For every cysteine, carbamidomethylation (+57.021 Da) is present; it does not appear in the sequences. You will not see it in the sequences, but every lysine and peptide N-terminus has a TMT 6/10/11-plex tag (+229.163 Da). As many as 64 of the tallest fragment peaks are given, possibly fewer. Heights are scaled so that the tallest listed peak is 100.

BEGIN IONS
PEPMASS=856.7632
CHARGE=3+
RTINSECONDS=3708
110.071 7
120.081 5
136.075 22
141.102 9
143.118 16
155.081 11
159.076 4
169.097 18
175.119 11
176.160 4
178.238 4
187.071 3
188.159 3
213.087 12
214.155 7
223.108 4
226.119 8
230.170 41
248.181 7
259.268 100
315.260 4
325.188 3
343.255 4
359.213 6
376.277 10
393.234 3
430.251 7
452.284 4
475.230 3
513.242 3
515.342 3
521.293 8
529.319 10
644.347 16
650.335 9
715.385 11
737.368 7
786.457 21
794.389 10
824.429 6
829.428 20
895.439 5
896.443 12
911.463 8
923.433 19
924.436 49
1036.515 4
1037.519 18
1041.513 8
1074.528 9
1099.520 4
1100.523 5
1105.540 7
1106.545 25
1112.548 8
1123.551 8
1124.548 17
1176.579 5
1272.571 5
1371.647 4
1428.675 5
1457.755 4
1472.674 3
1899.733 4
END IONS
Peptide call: EAVN(deam)ANPDAPALTYSGQTLSYR (very high)
Modified residues: deamidation on N4 | Molecular formula: C109[13C]4H175N28[15N]O39 | Precursor mass error: -1.1 ppm | Share of listed intensity explained: 28% | Cleavages seen: 12 of 21 | Protein's organism: Bacillus subtilis | Measured neutral mass: 2567.268 Da | Residues the ladder does not order: P7-D8, P10-T13, G16-Y21
Peak labels: 175.119 y1, 824.429 y7, 911.463 y8, 1074.528 y9, 1105.540 y21(2+), 737.368 y21(3+), 359.213 b1, 430.251 b2, 529.319 b3, 644.347 b4, 715.385 b5, 829.428 b6, 1041.513 b8, 1112.548 b9, 136.075 imm(Y), 230.170 cleaved tag

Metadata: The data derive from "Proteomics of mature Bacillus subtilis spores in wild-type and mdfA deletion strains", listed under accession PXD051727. The sample is from Bacillus subtilis PY79. Experimental condition: strain: PY79; material: mature spores; extract: high pH reversed-phase peptide fraction; fraction: 2. Peptides were generated by digestion with trypsin. Spectrometer: Orbitrap Fusion.